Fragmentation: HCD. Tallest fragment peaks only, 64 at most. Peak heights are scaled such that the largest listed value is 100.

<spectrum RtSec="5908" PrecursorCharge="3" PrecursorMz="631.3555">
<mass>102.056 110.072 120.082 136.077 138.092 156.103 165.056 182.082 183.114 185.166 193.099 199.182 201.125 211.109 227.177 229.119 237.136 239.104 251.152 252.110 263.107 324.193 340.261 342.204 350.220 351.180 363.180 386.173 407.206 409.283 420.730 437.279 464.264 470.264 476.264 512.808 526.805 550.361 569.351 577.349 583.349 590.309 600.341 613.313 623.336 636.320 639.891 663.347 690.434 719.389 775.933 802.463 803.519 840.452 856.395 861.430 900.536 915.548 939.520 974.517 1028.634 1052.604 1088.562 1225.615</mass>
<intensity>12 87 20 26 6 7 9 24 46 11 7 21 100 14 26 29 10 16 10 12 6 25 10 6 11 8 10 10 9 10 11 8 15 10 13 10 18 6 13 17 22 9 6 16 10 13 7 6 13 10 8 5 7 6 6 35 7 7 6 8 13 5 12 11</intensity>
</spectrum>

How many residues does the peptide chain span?
Number of residues: 16.

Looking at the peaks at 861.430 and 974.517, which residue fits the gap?
Taking the difference yields 113.087, in agreement with leucine or isoleucine (L/I), residue mass 113.084.

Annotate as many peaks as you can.
201.125: a2
110.072: immonium H
861.430: y7
229.119: b2
136.077: immonium Y
227.177: int(LL)
324.193: b3-H2O
182.082: y1
199.182: int(LL-CO)
120.082: immonium F
239.104: y2
613.313: y10²⁺
464.264: int(LVHN)
211.109: b2-H2O
476.264: int(LPQH)
636.320: y5
1088.562: y9
102.056: a1
252.110: int(HN)
350.220: int(LVH)
1225.615: y10
363.180: int(PQH)
719.389: y12²⁺
251.152: int(HL)
237.136: int(VH)
623.336: int(PQHLF)
386.173: y3
340.261: int(LLL)
775.933: y13²⁺
437.279: b4-H2O
974.517: y8
351.180: int(VHN)
900.536: b8-H2O
342.204: b3
550.361: b5-H2O

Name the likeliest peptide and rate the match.
* EVLLLVHNLPQHLFGY, confident

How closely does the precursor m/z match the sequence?
Theory gives m/z 631.3525; the error is then +4.8 ppm.